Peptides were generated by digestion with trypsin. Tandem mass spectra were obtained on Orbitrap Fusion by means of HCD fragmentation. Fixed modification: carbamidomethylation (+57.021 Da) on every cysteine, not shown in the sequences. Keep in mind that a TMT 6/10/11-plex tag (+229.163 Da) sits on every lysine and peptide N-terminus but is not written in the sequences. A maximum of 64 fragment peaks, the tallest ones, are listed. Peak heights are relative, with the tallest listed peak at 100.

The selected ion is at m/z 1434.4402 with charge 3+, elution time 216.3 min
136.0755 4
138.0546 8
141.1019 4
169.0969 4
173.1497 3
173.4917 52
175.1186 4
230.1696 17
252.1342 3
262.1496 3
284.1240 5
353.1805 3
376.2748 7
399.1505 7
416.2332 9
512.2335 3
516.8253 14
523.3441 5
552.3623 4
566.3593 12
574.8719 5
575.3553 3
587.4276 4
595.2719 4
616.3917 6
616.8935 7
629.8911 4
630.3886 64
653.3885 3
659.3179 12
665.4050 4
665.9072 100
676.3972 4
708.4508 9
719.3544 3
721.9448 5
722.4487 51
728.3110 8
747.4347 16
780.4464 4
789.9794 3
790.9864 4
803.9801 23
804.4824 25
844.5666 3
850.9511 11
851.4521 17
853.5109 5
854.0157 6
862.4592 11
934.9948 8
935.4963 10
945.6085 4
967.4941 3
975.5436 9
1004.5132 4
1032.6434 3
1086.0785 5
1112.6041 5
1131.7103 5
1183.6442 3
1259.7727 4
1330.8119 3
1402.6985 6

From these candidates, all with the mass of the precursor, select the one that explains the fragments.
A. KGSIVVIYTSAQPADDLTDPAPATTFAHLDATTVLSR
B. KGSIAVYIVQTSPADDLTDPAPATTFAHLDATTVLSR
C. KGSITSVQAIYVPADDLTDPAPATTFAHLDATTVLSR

Choose C, KGSITSVQAIYVPADDLTDPAPATTFAHLDATTVLSR. How many b and y ions does each candidate match? 14 for A, 14 for B and 25 for C.

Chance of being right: 99%
Annotated peaks: y1 = 175.1186 | y2 = 262.1496 | y5 = 575.3553 | y6 = 676.3972 | y7 = 747.4347 | y8 = 862.4592 | y9 = 975.5436 | y10 = 1112.6041 | y11 = 1183.6442 | y16²⁺ = 850.9511 | y18²⁺ = 934.9948 | b1 = 587.4276 | b4 = 844.5666 | b5 = 945.6085 | b6 = 1032.6434 | b6²⁺ = 516.8253 | b7 = 1131.7103 | b7²⁺ = 566.3593 | b8 = 1259.7727 | b8²⁺ = 630.3886 | b9 = 1330.8119 | b9²⁺ = 665.9072 | b10²⁺ = 722.4487 | b11²⁺ = 803.9801 | b12²⁺ = 853.5109 | internal-PA-CO = 141.1019 | internal-PA = 169.0969 | internal-PAD = 284.1240 | internal-PADD = 399.1505 | internal-PADDL = 512.2335 | Imm-Y = 136.0755 | tag ion = 230.1696 | b11²⁺ 13C = 804.4824 | y16²⁺ 13C = 851.4521 | b12²⁺ 13C = 854.0157 | y18²⁺ 13C = 935.4963